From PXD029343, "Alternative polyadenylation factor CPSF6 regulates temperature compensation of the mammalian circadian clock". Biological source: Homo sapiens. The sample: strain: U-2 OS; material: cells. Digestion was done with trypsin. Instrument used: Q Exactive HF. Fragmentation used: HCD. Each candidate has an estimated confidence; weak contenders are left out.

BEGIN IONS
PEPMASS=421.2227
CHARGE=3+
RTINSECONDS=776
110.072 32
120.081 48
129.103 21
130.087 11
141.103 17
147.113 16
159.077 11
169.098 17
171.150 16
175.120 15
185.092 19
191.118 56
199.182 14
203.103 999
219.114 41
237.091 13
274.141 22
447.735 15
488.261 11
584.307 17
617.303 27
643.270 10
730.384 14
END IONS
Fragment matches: 110.072 [imm H] | 169.098 [b2] | 141.103 [a2] | 447.735 [y8^2] | 175.120 [y1]
First choice: APAQPAM[Oxidation]HAVPR, good
Modifications: oxidation on M7 | Precursor mass error: +5.2 ppm | Share of listed intensity explained: 7% | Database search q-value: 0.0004 | Protein: F-box/LRR-repeat protein 18 (FBXL18, Q96ME1) | Species: Homo sapiens | Neutral mass: 1260.646 Da | Order not fixed by the main ion series: A1-P2, A3-Q4, P5-P11